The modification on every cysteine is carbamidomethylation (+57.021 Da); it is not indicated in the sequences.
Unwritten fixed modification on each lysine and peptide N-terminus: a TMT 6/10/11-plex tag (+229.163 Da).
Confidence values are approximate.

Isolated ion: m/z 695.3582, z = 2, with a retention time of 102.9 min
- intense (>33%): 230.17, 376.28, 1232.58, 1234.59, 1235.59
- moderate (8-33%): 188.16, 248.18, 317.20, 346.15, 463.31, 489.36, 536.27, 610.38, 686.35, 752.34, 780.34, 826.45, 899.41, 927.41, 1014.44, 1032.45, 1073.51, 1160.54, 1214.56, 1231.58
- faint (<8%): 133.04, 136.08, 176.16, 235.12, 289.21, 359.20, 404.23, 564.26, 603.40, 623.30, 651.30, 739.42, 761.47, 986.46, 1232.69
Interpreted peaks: y1 +K (376.28) | y2 +S (463.31) | y3 +F (610.38) | y4 +E (739.42) | y5 +S (826.45) | y7 +SC (1073.51) | b1 +S (317.20) | b2 +S (404.23) | b3 +C (564.26) | b4 +S (651.30) | b5 +E (780.34) | b6 +F (927.41) | b7 +S (1014.44) | a1 (289.21) | a3 (536.27) | a4 (623.30) | a5 (752.34) | a6 (899.41) | precursor-H2O^2 (686.35) | immonium C(cam) (133.04) | whole tag (230.17)
Matches:
#1 SSCSEFSK: confident
Molecular formula: C53[13C]8H98N12[15N]2O20S; Theoretical neutral mass: 1388.7012 Da; Mass error: +0.5 ppm; Share of listed intensity explained: 58%; Residues the ladder does not order: none

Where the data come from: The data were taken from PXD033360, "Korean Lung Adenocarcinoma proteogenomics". Sampled organism(s): Homo sapiens. Experimental condition: material: lung tissue; clinical group: never-smoker lung adenocarcinoma without EGFR or ALK alteration; extract: tryptic peptides, high-pH reversed-phase fraction, global proteome; fraction: 12. Cleaved with trypsin. The measurements used Q Exactive as the mass spectrometer and HCD for fragmentation.